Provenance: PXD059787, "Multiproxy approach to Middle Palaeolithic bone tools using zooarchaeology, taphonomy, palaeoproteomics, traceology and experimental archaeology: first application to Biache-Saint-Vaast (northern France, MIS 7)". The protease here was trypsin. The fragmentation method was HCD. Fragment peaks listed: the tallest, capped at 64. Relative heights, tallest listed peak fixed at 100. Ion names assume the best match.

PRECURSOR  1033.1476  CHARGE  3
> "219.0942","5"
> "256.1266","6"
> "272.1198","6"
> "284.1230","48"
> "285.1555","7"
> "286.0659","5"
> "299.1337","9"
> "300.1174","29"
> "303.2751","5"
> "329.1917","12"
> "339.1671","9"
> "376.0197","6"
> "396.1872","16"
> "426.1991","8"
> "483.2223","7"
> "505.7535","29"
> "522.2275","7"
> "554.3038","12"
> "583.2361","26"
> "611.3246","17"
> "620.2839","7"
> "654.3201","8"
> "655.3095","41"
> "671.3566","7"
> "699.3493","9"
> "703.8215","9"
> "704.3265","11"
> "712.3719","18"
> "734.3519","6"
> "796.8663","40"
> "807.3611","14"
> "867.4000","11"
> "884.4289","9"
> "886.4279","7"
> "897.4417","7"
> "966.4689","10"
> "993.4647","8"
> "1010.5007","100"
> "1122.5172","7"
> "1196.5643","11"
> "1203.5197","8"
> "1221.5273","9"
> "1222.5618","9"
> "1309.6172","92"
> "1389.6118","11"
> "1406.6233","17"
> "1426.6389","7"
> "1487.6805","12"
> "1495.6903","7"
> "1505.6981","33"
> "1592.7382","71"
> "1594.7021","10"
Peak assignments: y3 (329.1917) | y5 (554.3038) | y6 (611.3246) | y7 (712.3719) | y10 (1010.5007) | y10^2 (505.7535) | y12 (1196.5643) | y13 (1309.6172) | y13^2 (655.3095) | y16 (1592.7382) | y16^2 (796.8663) | b5 (396.1872) | b6 (483.2223) | b10 (807.3611) | b16 (1406.6233) | b17 (1505.6981) | y10-NH3 (993.4647) | y11-NH3 (1122.5172) | y25-NH3^2 (1222.5618) | b7-H2O (522.2275) | b16-NH3 (1389.6118) | b17-H2O (1487.6805) | int TGP (256.1266) | int PGE (284.1230) | int QGV (285.1555) | int P[Oxidation]GQ (299.1337) | int GEP[Oxidation] (300.1174) | int P[Oxidation]PGA (339.1671) | int P[Oxidation]PGAS (426.1991) | int PGEP[Oxidation]GE (583.2361)
Match: GP[Oxidation]PGASGPP[Oxidation]GPP[Oxidation]GFQGVPGEP[Oxidation]GEP[Oxidation]GQTGPQGPR (35%); another sequence or form (65%)